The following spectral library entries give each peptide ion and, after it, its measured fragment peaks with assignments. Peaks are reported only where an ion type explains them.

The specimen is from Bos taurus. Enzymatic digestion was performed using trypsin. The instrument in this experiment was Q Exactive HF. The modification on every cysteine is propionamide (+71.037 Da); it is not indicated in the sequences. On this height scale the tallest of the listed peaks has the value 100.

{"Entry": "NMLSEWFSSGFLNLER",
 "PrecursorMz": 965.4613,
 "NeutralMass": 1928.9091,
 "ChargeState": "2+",
 "ms2": [[1022.525, 100, "y9"], [1169.597, 96, "y10"], [246.091, 78, "b2"], [359.175, 66, "b3"], [1355.670, 62, "y11"], [1571.746, 58, "y13"], [218.096, 48, "a2"], [935.495, 33, "y8"], [175.119, 32, "y1"], [848.461, 31, "y7"], [1484.711, 29, "y12"], [531.287, 18, "y4"], [428.196, 15, "b4-H2O"], [644.373, 15, "y5"], [201.123, 14, "LS internal"], [403.163, 12, "SEW internal"], [159.092, 10, "imm W"], [173.128, 10, "LS-CO internal"], [1152.574, 10, "y10-NH3"], [1684.822, 9, "y14"], [557.237, 9, "b5-H2O"], [446.207, 9, "b4"], [1151.591, 8, "y10-H2O"], [417.245, 8, "y3"], [304.161, 8, "y2"], [791.439, 8, "y6"], [761.321, 7, "b6"], [908.405, 7, "b7"], [229.064, 7, "b2-NH3"], [558.229, 6, "b5-NH3"]]}
Match confidence: secure, 99%

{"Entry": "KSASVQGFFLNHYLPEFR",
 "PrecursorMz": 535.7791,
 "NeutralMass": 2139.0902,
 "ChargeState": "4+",
 "ms2": [[548.284, 100, "y4"], [175.119, 53, "y1"], [322.187, 52, "y2"], [824.425, 49, "y6"], [661.368, 48, "y5"], [473.272, 45, "b5"], [668.344, 41, "y10 2+"], [770.385, 39, "y12 2+"], [455.259, 33, "b5-H2O"], [356.193, 26, "b4-H2O"], [961.487, 25, "y7"], [1075.535, 24, "y8"], [586.300, 22, "y9-NH3 2+"], [594.809, 21, "y9 2+"], [825.902, 20, "y13-NH3 2+"], [258.145, 19, "ASV internal"], [761.878, 17, "y12-NH3 2+"], [240.135, 16, "ASV-H2O internal"], [199.108, 15, "b2-NH3"], [788.401, 15, "b8-NH3"], [352.166, 15, "GFF internal"], [267.150, 13, "FF-CO internal"], [295.143, 12, "FF internal"], [228.133, 12, "b5-H2O 2+"]]}
Match confidence: secure, 99%